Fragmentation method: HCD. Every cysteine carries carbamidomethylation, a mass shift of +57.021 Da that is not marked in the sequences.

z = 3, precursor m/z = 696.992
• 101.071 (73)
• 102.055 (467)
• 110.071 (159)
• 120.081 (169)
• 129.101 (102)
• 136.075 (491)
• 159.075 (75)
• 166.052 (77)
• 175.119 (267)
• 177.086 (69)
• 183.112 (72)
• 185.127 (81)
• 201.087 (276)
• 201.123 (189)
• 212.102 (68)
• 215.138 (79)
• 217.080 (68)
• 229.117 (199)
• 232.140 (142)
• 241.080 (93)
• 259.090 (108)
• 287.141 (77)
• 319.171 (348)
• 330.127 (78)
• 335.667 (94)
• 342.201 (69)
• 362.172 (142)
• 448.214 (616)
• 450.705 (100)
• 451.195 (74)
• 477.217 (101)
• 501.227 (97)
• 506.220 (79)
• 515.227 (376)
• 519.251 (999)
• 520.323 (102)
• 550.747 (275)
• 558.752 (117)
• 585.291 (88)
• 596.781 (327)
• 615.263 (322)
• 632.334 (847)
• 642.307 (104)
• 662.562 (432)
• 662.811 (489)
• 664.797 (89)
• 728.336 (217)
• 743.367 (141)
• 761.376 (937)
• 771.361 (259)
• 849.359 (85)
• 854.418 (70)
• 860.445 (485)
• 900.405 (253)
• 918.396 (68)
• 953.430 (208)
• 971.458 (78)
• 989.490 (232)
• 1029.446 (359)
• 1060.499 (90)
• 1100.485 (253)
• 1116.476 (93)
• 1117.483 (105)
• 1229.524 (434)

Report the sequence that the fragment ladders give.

Precursor: m/z 696.992; charge: 3+; neutral mass: 2087.954 Da.

Series: y; read from: C-terminus; start: water plus a proton (19.018):
y1 175.119: +156.101 = R
y2 232.140: +57.021 = G
y3 319.171: +87.031 = S
y4 448.214: +129.043 = E
y5 519.251: +71.037 = A
y6 632.334: +113.083 = L/I
y7 761.376: +129.042 = E
y8 860.445: +99.069 = V
y9 989.490: +129.045 = E
Last y ion to whole peptide (MH+): 1099.47 = unidentified residues

Reading from the N-terminal end, the b series starts at a proton (1.007):
b2 185.127: +184.120 = a gap (could be A + L/I, in either order)
b 771.361: +586.234 = unidentified residues
b 900.405: +129.044 = E
b 1029.446: +129.041 = E
b 1100.485: +71.039 = A
b 1229.524: +129.039 = E

Sequence with mass gaps: [184.120 Da][586.234 Da]EEAEVELAESGR. L stands for leucine or isoleucine, which have the same mass.

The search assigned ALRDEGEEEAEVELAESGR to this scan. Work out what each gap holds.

184.120 = AL (calculated 184.121)
586.234 = RDEGE (calculated 586.235)
The whole peptide comes to 2087.961 Da, against 2087.954 measured.

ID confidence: almost certain
Interpreted peaks: imm. E (102.055); y1+ (175.119); b2+ (185.127); int. EA (201.087); int. EV-CO (201.123); int. ES (217.080); int. EV (229.117); y2+ (232.140); int. EE-H2O (241.080); int. EE (259.090); y3+ (319.171); int. EEA (330.127); int. VEL (342.201); y4+ (448.214); b8++ (450.705); b9-H2O++ (506.220); b9++ (515.227); y5+ (519.251); b10++ (550.747); b11++ (615.263); y6+ (632.334); b12++ (664.797); y7-H2O+ (743.367); y7+ (761.376); b7+ (771.361); y8+ (860.445); b8+ (900.405); y9+ (989.490); b9+ (1029.446); b10+ (1100.485); b11+ (1229.524)